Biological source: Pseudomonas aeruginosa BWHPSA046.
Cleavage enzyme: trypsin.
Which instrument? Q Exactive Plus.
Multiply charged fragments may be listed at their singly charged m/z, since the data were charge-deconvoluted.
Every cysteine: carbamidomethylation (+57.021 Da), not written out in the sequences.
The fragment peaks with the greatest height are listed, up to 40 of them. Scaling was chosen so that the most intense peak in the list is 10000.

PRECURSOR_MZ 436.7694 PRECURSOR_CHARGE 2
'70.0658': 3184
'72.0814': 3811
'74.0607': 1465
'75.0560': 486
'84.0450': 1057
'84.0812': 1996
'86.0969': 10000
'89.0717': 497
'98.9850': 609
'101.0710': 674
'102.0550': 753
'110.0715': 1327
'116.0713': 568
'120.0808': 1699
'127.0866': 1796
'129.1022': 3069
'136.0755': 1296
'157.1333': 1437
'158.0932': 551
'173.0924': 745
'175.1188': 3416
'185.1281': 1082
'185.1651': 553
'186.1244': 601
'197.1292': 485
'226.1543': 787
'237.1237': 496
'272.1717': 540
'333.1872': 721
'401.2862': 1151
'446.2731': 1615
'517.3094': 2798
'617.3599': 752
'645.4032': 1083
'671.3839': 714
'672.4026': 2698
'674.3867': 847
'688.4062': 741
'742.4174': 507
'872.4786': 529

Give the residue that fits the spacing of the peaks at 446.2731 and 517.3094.
It works out to 71.0363, which fits alanine (A) (residue mass 71.0371).

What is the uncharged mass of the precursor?
871.524 Da. Working: subtract the proton mass 1.00728 from the m/z, then multiply by 2.

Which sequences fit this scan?
1) LAK(carb)ALSAR | strong, 90%

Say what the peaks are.
86.0969,L/I immonium
157.1333,a(2)
158.0932,y(1)-NH3
175.1188,y(1)
185.1281,b(2)
333.1872,y(3)
446.2731,y(4)
517.3094,y(5)
671.3839,y(6)-NH3
688.4062,y(6)
742.4174,y(7)-NH3